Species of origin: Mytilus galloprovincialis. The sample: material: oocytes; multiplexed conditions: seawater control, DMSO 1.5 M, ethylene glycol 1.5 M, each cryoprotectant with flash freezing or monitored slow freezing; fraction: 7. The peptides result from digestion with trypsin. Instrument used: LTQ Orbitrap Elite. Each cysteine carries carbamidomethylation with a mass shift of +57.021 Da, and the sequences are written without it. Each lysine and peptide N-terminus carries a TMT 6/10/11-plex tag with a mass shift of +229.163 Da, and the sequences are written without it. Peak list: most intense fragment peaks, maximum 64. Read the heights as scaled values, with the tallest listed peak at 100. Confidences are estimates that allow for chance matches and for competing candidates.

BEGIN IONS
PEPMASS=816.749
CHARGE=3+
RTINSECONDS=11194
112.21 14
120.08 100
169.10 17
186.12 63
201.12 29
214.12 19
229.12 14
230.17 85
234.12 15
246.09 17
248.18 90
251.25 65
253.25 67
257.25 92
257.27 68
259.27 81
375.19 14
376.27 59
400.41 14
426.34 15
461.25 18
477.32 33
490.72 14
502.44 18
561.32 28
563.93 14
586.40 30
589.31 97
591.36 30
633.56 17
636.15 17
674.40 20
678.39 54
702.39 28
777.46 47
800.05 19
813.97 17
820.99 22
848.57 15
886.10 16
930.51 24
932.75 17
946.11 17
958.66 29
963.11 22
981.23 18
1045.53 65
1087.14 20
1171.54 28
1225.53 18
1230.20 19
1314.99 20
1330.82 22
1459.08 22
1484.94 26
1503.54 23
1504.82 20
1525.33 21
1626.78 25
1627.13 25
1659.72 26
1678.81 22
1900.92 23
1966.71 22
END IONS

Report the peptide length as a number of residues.
18 amino acid residues.

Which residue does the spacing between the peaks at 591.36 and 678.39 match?
Subtraction gives 87.03, which matches the residue mass of serine (S) (87.03).

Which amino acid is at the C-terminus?
Lysine [K].

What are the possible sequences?
#1 GSSQLDLDSFMNFVSNTK: 0.99

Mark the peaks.
120.08 = imm. F | 589.31 = b4 | 230.17 = tag ion | 1045.53 = b8 | 376.27 = y1 | 678.39 = y4 | 777.46 = y5 | 477.32 = y2 | 591.36 = y3 | 702.39 = b5 | 561.32 = a4 | 930.51 = b7 | 674.40 = a5 | 461.25 = b3

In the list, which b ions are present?
b3, b4, b5, b7 and b8.

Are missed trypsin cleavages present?
Missed cleavages: none.

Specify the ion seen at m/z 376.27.
m/z 376.27 is y1: the last residue (K), charge 1+.